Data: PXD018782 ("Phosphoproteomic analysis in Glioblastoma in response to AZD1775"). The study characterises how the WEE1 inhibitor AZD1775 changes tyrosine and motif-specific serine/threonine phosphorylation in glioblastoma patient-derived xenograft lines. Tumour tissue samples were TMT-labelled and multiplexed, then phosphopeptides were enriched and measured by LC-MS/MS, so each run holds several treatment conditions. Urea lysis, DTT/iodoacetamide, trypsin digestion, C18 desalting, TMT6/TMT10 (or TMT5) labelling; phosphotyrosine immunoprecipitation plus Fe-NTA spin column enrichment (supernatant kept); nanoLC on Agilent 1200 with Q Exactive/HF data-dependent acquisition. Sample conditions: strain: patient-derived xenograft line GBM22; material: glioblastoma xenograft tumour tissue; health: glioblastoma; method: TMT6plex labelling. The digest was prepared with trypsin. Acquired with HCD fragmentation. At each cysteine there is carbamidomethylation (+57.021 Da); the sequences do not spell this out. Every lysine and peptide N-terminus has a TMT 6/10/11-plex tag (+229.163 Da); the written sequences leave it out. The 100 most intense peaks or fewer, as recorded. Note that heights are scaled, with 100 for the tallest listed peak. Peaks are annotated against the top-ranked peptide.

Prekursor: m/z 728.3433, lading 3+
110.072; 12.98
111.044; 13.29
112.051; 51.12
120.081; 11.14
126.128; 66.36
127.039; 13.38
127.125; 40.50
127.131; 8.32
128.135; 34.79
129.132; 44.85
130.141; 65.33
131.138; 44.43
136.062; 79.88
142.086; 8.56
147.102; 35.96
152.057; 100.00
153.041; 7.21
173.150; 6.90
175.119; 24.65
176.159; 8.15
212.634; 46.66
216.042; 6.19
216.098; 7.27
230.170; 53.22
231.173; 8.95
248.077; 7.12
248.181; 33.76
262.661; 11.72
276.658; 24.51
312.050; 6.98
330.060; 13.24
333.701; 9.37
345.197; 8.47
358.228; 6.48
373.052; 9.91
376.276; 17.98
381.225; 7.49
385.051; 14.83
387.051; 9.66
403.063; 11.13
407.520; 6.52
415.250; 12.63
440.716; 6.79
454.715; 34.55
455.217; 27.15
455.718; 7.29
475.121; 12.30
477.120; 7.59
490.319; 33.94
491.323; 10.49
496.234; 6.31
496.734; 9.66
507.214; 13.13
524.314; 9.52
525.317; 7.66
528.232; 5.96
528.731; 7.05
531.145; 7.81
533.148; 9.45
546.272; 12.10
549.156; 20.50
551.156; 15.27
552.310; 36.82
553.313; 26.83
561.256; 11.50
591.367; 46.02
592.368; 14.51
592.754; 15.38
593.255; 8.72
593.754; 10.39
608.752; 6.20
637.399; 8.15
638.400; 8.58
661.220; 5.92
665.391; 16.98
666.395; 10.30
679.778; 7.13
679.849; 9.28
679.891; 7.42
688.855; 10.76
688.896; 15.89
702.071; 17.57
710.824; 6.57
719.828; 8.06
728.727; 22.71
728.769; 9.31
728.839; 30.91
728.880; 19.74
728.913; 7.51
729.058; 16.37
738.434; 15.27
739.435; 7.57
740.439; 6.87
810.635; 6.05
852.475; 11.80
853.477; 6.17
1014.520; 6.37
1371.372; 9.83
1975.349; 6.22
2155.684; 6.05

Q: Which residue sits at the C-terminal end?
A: K, lysine.

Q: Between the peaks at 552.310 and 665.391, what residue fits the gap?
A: Observed 113.081, residue mass 113.084, matched to leucine or isoleucine (L/I).

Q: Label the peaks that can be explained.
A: [(110.072, "imm. H"), (120.081, "imm. F"), (126.128, "tag reporter"), (127.125, "tag reporter"), (127.131, "tag reporter"), (128.135, "tag reporter"), (129.132, "tag reporter"), (130.141, "tag reporter"), (131.138, "tag reporter"), (216.042, "imm. Y(ph)"), (230.170, "cleaved tag"), (231.173, "cleaved tag isotope"), (276.658, "b3 2+"), (358.228, "b1"), (376.276, "y1"), (415.250, "b2"), (454.715, "b5 2+"), (455.217, "b5 2+ isotope"), (455.718, "b5 2+ 2nd isotope"), (490.319, "y2"), (491.323, "y2 isotope"), (524.314, "a3"), (528.232, "b6 2+"), (528.731, "b6 2+ isotope"), (552.310, "b3"), (553.313, "b3 isotope"), (591.367, "y3"), (592.368, "y3 isotope"), (592.754, "b7 2+"), (593.255, "b7 2+ isotope"), (593.754, "b7 2+ 2nd isotope"), (637.399, "a4"), (665.391, "b4"), (666.395, "b4 isotope"), (738.434, "y4"), (739.435, "y4 isotope"), (740.439, "y4 2nd isotope"), (852.475, "y5"), (853.477, "y5 isotope")]

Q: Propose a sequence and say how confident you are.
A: QGHIY[Phospho]M[Oxidation]EM[Oxidation]NFTNK
Chance of being right: 99%